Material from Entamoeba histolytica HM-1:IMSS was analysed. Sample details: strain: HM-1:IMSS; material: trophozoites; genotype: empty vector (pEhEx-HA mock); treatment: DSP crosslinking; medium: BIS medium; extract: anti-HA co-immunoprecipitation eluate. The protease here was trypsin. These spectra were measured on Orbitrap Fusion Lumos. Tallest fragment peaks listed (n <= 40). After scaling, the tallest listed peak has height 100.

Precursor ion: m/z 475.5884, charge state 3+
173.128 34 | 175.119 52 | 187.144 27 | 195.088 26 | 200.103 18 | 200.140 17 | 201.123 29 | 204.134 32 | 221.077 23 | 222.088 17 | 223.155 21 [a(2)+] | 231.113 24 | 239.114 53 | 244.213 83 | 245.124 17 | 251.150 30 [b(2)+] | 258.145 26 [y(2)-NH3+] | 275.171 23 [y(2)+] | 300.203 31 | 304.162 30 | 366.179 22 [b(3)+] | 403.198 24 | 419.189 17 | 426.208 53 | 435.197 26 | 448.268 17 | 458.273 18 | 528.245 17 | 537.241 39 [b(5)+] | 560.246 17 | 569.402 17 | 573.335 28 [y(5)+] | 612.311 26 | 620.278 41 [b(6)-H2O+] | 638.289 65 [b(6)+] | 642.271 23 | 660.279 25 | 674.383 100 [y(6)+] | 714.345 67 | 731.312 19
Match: HLDGNTITVAQQK, 0.99
Modified residues: none | Calculated monoisotopic mass: 1423.7419 Da | Precursor mass error: +1.0 ppm | Explained intensity: 31% | Cleavages seen: 7 of 12 | Protein match: DnaJ family protein (EHI_022950, C4LUK8) | Taxon: Entamoeba histolytica